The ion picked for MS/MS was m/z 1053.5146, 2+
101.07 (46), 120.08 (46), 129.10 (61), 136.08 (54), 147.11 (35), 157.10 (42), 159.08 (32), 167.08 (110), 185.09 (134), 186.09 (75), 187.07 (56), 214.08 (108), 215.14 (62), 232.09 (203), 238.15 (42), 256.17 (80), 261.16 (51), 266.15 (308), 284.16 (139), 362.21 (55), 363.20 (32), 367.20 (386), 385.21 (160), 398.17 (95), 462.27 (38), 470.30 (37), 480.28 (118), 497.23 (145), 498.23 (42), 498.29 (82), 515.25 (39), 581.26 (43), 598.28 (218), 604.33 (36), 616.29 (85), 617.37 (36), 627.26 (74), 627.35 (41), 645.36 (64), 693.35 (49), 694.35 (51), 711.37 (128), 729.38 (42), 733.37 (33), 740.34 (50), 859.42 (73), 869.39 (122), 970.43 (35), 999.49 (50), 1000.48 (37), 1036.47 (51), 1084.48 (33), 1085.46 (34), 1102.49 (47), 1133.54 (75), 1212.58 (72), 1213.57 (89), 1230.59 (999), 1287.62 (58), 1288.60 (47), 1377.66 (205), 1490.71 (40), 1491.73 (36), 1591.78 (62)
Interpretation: (+57.02)-SSPSVTLFPPSSEELETNK
Assignment confidence: 70%
Also possible: none
Precursor neutral mass: 2105.015 Da
Peak annotations:
- 120.08: imm. F
- 129.10: y1-H2O
- 147.11: y1
- 157.10: int. SP-CO
- 167.08: int. SP-H2O
- 185.09: int. SP
- 214.08: b2-H2O
- 215.14: int. TL
- 232.09: b2
- 261.16: y2
- 266.15: int. PSV-H2O
- 284.16: int. PSV
- 362.21: y3
- 385.21: int. PSVT
- 398.17: b4-H2O
- 497.23: b5-H2O
- 498.29: int. PSVTL
- 515.25: b5
- 598.28: b6-H2O
- 604.33: y5
- 616.29: b6
- 627.26: int. PPSSEE
- 645.36: int. PSVTLF
- 711.37: b7-H2O
- 729.38: b7
- 733.37: y6
- 1036.47: y9
- 1133.54: y10
- 1212.58: y11-H2O
- 1213.57: y11-NH3
- 1230.59: y11
- 1377.66: y12
- 1591.78: y14

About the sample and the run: The peptides come from proteins digested with trypsin. Acquisition: HCD on Q Exactive HF.